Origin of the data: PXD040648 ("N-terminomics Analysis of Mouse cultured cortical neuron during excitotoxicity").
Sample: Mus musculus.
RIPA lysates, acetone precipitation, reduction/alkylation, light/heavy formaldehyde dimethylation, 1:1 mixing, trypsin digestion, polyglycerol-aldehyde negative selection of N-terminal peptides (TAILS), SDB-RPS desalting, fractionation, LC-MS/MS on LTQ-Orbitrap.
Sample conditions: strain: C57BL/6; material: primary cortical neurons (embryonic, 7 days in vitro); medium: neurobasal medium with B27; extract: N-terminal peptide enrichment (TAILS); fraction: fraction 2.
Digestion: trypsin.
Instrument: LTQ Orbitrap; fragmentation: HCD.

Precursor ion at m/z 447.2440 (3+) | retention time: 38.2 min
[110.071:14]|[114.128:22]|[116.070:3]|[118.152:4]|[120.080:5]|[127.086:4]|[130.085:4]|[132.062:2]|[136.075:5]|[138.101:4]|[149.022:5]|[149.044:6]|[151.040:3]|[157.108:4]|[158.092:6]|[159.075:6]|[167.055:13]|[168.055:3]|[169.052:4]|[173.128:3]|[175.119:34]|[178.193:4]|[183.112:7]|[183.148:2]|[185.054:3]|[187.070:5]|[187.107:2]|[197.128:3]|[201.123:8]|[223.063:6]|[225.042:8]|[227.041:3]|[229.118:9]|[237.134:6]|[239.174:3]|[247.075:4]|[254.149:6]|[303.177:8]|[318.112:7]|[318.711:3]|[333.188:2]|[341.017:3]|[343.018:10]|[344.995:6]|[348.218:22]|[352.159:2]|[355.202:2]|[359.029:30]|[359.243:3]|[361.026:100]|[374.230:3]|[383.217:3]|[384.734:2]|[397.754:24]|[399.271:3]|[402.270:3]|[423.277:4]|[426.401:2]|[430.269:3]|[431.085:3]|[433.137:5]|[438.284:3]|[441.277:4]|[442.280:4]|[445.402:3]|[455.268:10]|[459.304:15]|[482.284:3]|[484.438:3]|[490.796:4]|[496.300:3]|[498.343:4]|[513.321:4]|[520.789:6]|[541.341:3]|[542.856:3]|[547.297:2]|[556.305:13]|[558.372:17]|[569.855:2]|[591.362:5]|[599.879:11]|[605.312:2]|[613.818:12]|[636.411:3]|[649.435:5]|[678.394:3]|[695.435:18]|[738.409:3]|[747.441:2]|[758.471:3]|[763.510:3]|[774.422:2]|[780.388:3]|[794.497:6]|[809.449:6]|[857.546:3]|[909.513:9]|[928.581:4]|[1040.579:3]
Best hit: IDAMDVHVK(+28.03)AGR
Chance of being right: 90%
Mods: dimethylation on K9; Theoretical neutral mass: 1338.7078 Da; Share of listed intensity explained: 36%; Bond coverage: 10 of 11; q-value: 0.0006; Protein: Prolow-density lipoprotein receptor-related protein 1 (Lrp1, Q91ZX7); Location: 3903-3914; Measured neutral mass: 1338.710 Da
Peaks accounted for: 110.071 (Imm-H) | 157.108 (y1-H2O) | 158.092 (y1-NH3) | 175.119 (y1) | 201.123 (a2) | 229.118 (b2) | 303.177 (y3) | 318.112 (internal DAM) | 348.218 (y6++) | 352.159 (internal DVH) | 397.754 (y7++) | 433.137 (internal DAMD) | 442.280 (y4-NH3) | 455.268 (y8++) | 459.304 (y4) | 520.789 (y9++) | 541.341 (y5-NH3) | 547.297 (y10-H2O++) | 556.305 (y10++) | 558.372 (y5) | 605.312 (y11-NH3++) | 613.818 (y11++) | 695.435 (y6) | 794.497 (y7) | 1040.579 (y9)